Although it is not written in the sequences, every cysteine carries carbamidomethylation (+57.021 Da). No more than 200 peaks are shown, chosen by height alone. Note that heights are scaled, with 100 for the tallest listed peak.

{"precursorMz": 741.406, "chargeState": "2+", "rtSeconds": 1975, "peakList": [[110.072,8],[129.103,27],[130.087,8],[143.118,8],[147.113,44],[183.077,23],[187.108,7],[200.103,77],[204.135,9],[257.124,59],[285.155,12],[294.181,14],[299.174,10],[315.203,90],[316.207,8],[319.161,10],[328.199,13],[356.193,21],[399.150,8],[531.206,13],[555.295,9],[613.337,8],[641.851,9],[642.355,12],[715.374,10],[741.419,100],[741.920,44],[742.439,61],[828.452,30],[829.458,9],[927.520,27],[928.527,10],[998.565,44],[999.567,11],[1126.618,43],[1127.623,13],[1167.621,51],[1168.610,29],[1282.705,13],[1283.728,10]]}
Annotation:
147.11	y1 +K
315.20	y3 +PA
715.37	y6 +ERD
828.45	y7 +I
927.52	y8 +V
998.57	y9 +A
1126.62	y10 +Q
613.34	y11^2+ +V
1282.71	y12 +G
641.85	y12^2+
200.10	b2 +AQ
257.12	b3 +G
356.19	b4 +V
555.30	b6 +QA
1167.62	b11
129.10	y1-18
130.09	y1-17
183.08	b2-17
328.20	a4
285.16	int QGV
316.21	y3 isotope
642.36	y12^2+ isotope
829.46	y7 isotope
928.53	y8 isotope
999.57	y9 isotope
1127.62	y10 isotope
Candidate: AQGVQAVIERDPAK (confidence 99%)
Molecular formula: C63H108N20O21 | Monoisotopic mass: 1480.7998 Da | Matched intensity: 67% | Bond coverage: 9 of 13 | Measured neutral mass: 1480.797 Da | Order taken from the database: A1-Q2, E9-D11, P12-A13

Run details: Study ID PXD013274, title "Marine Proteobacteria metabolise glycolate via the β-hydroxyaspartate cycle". The sample is from Paracoccus denitrificans PD1222. Sample conditions: strain: PD1222; material: cells; time: mid-exponential phase; extract: SDS lysate, tryptic peptides (SP3). The protease used was trypsin. Measured on Q Exactive.